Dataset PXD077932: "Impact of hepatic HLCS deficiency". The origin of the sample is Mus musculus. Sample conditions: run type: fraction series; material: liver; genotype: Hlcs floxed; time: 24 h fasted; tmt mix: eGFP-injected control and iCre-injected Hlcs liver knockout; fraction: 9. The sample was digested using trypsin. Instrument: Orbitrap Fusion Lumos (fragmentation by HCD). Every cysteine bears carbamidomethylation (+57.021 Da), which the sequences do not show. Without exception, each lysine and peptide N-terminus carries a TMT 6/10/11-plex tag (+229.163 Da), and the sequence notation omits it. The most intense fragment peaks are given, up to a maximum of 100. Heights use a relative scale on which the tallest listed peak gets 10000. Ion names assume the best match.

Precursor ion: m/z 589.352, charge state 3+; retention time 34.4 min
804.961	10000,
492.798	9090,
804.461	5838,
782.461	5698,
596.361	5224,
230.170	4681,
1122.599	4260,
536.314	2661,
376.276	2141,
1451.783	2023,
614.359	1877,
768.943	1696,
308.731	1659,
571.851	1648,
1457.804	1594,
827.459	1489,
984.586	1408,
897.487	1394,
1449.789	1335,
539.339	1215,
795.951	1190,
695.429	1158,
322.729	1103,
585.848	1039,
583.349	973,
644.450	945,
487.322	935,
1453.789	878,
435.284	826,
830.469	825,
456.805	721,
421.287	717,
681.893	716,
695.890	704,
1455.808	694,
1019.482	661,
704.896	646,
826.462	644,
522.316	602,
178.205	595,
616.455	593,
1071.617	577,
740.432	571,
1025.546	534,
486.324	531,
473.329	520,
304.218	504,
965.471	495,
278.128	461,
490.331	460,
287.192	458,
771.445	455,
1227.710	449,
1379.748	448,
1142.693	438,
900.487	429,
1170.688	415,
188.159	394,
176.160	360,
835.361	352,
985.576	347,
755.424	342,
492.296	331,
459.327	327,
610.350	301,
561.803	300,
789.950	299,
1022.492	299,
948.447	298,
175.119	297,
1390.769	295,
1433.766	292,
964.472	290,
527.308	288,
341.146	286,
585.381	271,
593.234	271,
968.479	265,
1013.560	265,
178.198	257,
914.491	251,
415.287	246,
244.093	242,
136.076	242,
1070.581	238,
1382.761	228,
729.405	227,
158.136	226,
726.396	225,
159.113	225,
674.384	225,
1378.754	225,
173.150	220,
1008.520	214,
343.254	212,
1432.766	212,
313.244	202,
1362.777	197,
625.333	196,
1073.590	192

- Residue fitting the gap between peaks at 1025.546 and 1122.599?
  They sit 97.053 apart, and that matches proline (P) (residue mass 97.053).

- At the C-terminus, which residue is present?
  The residue is lysine (K).

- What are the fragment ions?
  376.276 → y1 +K
539.339 → y2 +Y
596.361 → y3 +G
695.429 → y4 +V
782.461 → y5 +S
897.487 → y6 +D
1025.546 → y7 +Q
1122.599 → y8 +P
561.803 → y8²⁺
740.432 → y9²⁺ +K
287.192 → b1 +G
644.450 → b2 +K
322.729 → b2²⁺
435.284 → b4²⁺ +PQ
984.586 → b5 +D
492.798 → b5²⁺
1071.617 → b6 +S
536.314 → b6²⁺
1170.688 → b7 +V
585.848 → b7²⁺
1227.710 → b8 +G
614.359 → b8²⁺
1390.769 → b9 +Y
695.890 → b9²⁺
522.316 → y2-NH3
1008.520 → y7-NH3
527.308 → b6-H2O²⁺
616.455 → a2
1142.693 → a7
1362.777 → a9
583.349 → p-H2O³⁺
244.093 → internal QD
341.146 → internal PQD
136.076 → Y immonium
230.170 → intact tag

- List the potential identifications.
  GKPQDSVGYK
Assignment confidence: confident